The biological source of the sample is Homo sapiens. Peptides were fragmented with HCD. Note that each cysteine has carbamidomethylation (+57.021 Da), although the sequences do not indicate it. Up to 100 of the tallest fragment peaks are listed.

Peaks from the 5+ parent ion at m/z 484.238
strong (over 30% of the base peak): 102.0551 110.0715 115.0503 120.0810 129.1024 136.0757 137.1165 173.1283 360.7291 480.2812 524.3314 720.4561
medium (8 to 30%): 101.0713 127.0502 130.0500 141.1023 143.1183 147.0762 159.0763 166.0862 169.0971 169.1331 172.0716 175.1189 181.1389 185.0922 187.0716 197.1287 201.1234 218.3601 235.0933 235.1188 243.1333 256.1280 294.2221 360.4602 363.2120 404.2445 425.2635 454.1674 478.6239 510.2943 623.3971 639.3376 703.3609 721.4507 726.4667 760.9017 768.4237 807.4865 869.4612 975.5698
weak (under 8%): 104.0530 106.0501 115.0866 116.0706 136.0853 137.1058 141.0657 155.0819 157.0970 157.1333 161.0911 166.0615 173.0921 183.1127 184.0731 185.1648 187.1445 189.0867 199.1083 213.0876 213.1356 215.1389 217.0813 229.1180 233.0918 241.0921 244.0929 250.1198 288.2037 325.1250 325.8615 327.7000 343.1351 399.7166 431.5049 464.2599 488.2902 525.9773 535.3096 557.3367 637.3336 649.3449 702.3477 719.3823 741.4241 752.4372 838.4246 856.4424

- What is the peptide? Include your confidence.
  GGGGGGENYDDPHKTPASPVVHIR
Confidence in the match: 99%

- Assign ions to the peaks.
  {"102.0551": "immonium E", "110.0715": "immonium H", "115.0503": "b2", "136.0757": "immonium Y", "172.0716": "b3", "175.1189": "y1", "213.1356": "y3^2+", "244.0929": "GGE internal", "256.1280": "PAS internal", "288.2037": "y2", "325.1250": "b6-H2O", "325.8615": "y9^3+", "343.1351": "b6", "360.7291": "y6^2+", "363.2120": "PHK internal", "404.2445": "y7^2+", "425.2635": "y3", "454.1674": "b7-H2O", "464.2599": "PHKT internal", "480.2812": "y13^3+", "488.2902": "y9^2+", "524.3314": "y4", "623.3971": "y5", "649.3449": "y17^3+", "720.4561": "y6", "768.4237": "y14-H2O^2+", "807.4865": "y7", "975.5698": "y9"}

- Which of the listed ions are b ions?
  b2, b3 and b6.

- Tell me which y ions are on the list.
  y1, y2, y3, y4, y5, y6, y7, y9, y13 and y17.

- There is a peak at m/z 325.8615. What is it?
  What appears at m/z 325.8615 is y9^3+, namely the last 9 residues (PASPVVHIR), charge 3+.